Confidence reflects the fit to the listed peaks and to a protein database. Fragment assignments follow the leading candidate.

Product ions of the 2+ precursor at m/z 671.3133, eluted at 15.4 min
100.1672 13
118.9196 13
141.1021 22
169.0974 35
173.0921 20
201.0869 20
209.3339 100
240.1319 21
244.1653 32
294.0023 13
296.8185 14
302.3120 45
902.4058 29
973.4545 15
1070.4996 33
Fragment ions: 244.17 = y2, 902.41 = y8, 973.45 = y9, 1070.50 = y10, 201.09 = b2, 173.09 = a2, 240.13 = int. AAP
Peptide: EAAPAAAEEEEPK - 90%
Modified residues: none; Molecular formula: C56H88N14O24; Calculated mass: 1340.6096 Da; Mass error: +1.8 ppm; Explained intensity: 40%; Source protein: Elongation factor 1-gamma (G6F51_004261, A0A9P6YFU2); Location: 240-252; Organism: Rhizopus oryzae; Order taken from the database: E1-A2, A6-E11, P12-K13

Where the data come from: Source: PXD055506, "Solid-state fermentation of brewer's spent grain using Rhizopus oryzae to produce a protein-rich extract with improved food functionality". Species in the dataset: Hordeum vulgare and Rhizopus arrhizus. Sample details: treatment: solid-state fermentation with Rhizopus oryzae; material: brewer's spent grain. Protein cleavage by trypsin. Note that the data were acquired on Q Exactive HF with HCD fragmentation.